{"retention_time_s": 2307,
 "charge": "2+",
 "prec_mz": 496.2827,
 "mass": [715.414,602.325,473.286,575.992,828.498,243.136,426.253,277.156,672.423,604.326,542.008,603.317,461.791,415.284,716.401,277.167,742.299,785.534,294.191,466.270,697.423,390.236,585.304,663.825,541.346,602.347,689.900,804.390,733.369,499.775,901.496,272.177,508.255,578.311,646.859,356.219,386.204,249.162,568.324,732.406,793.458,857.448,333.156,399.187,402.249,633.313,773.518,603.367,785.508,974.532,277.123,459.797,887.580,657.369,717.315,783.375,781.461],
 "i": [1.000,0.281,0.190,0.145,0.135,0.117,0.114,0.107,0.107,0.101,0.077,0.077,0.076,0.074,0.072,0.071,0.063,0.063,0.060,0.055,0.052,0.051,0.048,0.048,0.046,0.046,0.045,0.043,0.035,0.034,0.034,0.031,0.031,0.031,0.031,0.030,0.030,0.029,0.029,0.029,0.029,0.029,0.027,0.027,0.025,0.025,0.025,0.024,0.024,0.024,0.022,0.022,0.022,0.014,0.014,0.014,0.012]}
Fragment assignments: 243.136: internal-LE, 249.162: a2, 277.156: b2, 356.219: internal-LLE, 402.249: y3, 473.286: y4, 585.304: y5-NH3, 602.325: y5, 715.414: y6, 828.498: y7
What it could be: {"YLLEANIR": "50%", "YLLEANLR": "50%"}
Observed mass: 990.551 Da

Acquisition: Proteolytic enzyme: trypsin. Recorded on timsTOF Pro.